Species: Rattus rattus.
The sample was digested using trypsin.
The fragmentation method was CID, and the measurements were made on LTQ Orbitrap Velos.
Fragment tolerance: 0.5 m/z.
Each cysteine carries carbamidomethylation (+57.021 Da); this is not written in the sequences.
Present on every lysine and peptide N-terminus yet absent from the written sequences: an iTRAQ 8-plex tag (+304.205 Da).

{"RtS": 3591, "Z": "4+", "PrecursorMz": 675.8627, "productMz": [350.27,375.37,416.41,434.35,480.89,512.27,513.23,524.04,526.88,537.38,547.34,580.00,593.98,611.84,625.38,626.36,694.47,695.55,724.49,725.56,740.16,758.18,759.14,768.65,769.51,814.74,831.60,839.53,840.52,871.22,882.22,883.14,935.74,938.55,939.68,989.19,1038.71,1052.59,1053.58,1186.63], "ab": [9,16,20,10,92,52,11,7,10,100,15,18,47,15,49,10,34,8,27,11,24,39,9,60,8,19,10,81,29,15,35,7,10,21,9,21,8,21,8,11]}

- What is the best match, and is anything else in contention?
  ELFHELIYEGINVDVIHAER, near certain

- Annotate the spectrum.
  375.37  y3
416.41  b4^2
434.35  b1
480.89  b5^2
512.27  y4
513.23  y4 isotope
526.88  y9^2
537.38  b6^2
547.34  b2
593.98  b7^2
611.84  y11^2
625.38  y5
626.36  y5 isotope
694.47  b3
695.55  b3 isotope
724.49  y6
725.56  y6 isotope
740.16  b9^2
758.18  y13^2
768.65  b10^2
814.74  y14^2
831.60  b4
839.53  y7
840.52  y7 isotope
871.22  y15^2
882.22  b12^2
935.74  y16^2
938.55  y8
939.68  y8 isotope
989.19  b14^2
1038.71  b15^2
1052.59  y9
1053.58  y9 isotope
1186.63  b7

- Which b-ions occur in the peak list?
  b1, b2, b3, b4, b5, b6, b7, b9, b10, b12, b14 and b15.

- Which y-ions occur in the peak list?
  y3, y4, y5, y6, y7, y8, y9, y11, y13, y14, y15 and y16.